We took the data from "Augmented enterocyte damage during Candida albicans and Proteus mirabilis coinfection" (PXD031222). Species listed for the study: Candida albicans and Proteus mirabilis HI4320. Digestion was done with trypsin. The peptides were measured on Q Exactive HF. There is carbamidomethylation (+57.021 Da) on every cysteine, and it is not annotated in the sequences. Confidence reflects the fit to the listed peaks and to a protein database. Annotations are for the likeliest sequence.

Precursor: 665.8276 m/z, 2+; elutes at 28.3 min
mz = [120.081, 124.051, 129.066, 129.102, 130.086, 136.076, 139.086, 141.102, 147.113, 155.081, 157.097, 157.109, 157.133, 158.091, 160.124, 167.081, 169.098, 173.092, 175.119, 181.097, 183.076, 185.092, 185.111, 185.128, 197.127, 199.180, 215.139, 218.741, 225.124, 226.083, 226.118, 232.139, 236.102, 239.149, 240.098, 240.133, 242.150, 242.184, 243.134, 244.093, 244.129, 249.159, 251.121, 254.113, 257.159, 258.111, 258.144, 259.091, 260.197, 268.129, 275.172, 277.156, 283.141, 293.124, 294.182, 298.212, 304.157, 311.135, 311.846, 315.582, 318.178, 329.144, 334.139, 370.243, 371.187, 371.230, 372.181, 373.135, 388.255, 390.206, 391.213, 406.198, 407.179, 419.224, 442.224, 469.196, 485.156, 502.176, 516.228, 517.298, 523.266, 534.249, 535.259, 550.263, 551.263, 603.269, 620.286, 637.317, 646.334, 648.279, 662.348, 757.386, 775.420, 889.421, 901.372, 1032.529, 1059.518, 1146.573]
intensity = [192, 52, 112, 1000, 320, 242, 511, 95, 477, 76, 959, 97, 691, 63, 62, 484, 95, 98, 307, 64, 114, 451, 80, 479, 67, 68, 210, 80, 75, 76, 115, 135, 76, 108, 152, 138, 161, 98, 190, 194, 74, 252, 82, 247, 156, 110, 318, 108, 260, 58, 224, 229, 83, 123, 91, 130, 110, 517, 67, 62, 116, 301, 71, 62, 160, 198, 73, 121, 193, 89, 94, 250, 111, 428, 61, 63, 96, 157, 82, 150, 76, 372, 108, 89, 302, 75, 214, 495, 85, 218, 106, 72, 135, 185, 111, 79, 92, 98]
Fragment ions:
ion	m/z
y1 +K	147.11
y2 +Q	275.17
y3 +I	388.26
y4 +E	517.30
y5 +E	646.33
y7 +NE	889.42
y9 +GL	1059.52
y10 +S	1146.57
b2 +(+26.02)-AS	185.09
b4 +SG	329.14
b5 +L	442.22
y1-H2O	129.10
y1-NH3	130.09
y2-H2O	257.16
y2-NH3	258.14
y3-H2O	370.24
y3-NH3	371.23
y6-H2O	757.39
b2-H2O	167.08
b3-H2O	254.11
b4-H2O	311.14
a2	157.10
a3	244.13
int NEE	373.14
int NEEE	502.18
Assignment: (+26.02)-ASSGLNEEEIQK
Est. probability: 90%
Modifications: an acetaldehyde adduct on the N-terminus | Theoretical neutral mass: 1329.6412 Da | Precursor error: -0.4 ppm | Explained intensity: 39% | Bonds covered: 9 of 11 | Species: Proteus mirabilis | Neutral mass: 1329.641 Da